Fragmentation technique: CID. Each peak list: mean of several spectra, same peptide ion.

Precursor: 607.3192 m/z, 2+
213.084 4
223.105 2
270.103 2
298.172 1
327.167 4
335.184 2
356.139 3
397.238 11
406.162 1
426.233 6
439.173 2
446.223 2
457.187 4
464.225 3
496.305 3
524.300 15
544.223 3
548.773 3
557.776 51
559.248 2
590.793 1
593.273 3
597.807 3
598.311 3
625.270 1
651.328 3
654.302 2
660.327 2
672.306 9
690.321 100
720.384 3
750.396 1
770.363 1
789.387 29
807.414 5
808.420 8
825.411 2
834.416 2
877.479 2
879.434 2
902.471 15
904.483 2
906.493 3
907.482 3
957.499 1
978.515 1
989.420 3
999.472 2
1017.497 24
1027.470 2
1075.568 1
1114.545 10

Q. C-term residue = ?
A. It is lysine (K).

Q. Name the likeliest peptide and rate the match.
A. VPDLVPEETSK (99%)

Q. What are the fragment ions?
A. 213.084 PD internal, 335.184 y3+, 356.139 PEE internal, 446.223 y4-H2O+, 457.187 PEET internal, 464.225 y4+, 496.305 a5+, 524.300 b5+, 544.223 PEETS internal, 548.773 y10-H2O++, 557.776 y10++, 593.273 y5+, 598.311 parent-H2O++, 651.328 PDLVPE internal, 672.306 y6-H2O+, 690.321 y6+, 750.396 b7+, 789.387 y7+, 879.434 b8+, 902.471 y8+, 1017.497 y9+, 1114.545 y10+

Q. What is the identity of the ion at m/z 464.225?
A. The ion y4+ accounts for m/z 464.225: the last 4 residues (ETSK), charge 1+.

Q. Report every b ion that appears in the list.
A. b5, b7 and b8.

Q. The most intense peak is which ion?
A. It is y6+ at m/z 690.321: the last 6 residues (PEETSK), charge 1+.